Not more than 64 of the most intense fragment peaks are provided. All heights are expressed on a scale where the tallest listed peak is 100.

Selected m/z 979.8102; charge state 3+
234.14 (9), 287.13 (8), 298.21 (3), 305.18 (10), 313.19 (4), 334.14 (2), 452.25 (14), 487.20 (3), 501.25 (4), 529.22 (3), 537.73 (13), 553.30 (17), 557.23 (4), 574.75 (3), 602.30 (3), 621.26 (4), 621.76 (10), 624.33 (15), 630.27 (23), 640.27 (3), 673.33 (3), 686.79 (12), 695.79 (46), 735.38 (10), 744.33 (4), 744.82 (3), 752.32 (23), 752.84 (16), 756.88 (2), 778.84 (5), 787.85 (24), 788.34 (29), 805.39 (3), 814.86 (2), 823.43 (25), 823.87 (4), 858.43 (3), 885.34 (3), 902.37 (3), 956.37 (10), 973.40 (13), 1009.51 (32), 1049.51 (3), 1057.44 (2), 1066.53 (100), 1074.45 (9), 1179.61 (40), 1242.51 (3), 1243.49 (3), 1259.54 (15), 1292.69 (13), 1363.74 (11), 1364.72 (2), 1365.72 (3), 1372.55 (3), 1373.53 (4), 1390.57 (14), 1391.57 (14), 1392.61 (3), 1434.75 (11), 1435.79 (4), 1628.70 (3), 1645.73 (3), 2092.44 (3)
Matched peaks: y2 = 234.14, internal-NAT = 287.13, internal-AIL = 298.21, y3 = 305.18, b3 = 313.19, y4 = 452.25, y5 = 553.30, y6 = 624.33, y7-NH3 = 735.38, y8 = 823.43, b8-NH3 = 885.34, b8 = 902.37, b9-NH3 = 956.37, b9 = 973.40, y9 = 1009.51, y10-NH3 = 1049.51, b10-NH3 = 1057.44, y10 = 1066.53, b10 = 1074.45, y11 = 1179.61, b12-NH3 = 1242.51, b12 = 1259.54, y12 = 1292.69, y13 = 1363.74, b13-H2O = 1372.55, b13-NH3 = 1373.53, b13 = 1390.57, b13 isotope = 1391.57, b16-NH3 = 1628.70, b16 = 1645.73
Possible identities:
1) QAIDNDMNATGQMLAAILGWAQATFASK	confident
Chemical formula: C127H201N35O41S2; Calculated monoisotopic mass: 2936.4161 Da; Matched intensity: 59%; From protein: Electron transfer flavoprotein subunit beta (etfB, P38975); Residues: 122-149; Measured neutral mass: 2936.409 Da

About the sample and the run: Source species: Paracoccus denitrificans SD1. Sample details: material: cells. Protease for the digest: trypsin. Fragmentation: HCD; instrument: Orbitrap Exploris 480.